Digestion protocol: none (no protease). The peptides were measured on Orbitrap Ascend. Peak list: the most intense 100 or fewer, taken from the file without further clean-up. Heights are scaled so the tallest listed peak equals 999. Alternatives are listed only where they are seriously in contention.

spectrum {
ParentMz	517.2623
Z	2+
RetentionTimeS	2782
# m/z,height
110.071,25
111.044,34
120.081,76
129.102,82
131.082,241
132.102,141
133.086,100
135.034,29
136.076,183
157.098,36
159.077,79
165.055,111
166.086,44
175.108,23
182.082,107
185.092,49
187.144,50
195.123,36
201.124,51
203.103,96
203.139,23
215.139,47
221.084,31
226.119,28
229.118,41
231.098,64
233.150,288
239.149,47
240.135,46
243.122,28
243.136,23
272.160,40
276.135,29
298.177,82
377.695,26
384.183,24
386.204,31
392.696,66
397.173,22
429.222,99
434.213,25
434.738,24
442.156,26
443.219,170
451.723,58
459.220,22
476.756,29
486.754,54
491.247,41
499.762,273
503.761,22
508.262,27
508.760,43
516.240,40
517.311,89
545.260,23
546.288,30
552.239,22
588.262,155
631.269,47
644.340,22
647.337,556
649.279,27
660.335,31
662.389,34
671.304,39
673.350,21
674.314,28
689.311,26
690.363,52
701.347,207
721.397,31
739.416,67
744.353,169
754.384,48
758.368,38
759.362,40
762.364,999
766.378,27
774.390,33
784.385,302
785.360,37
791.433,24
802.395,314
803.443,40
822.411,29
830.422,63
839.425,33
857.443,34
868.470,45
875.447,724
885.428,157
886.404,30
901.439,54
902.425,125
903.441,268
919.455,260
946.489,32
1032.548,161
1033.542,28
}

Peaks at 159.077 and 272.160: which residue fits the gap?
The match is leucine or isoleucine (L/I): gap 113.083, residue mass 113.084.

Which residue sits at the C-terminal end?
Leucine or isoleucine, symbol L/I.

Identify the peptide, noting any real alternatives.
1) SAIDTREEL (99%)

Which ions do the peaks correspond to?
- 131.082: a2
- 132.102: y1
- 159.077: b2
- 243.136: y2-H2O
- 272.160: b3
- 429.222: y7-H2O++
- 508.262: precursor-H2O++
- 516.240: internal-TREE
- 546.288: y4
- 644.340: b6
- 647.337: y5
- 744.353: y6-H2O
- 762.364: y6
- 857.443: y7-H2O
- 875.447: y7
- 902.425: b8
- 946.489: y8
Looks chimeric with: KEQSDLTTL, charge 2, m/z 517.77; its peaks: y2 233.150, b3 386.204, b5 588.262, b6 701.347, b7 802.395, b8 903.441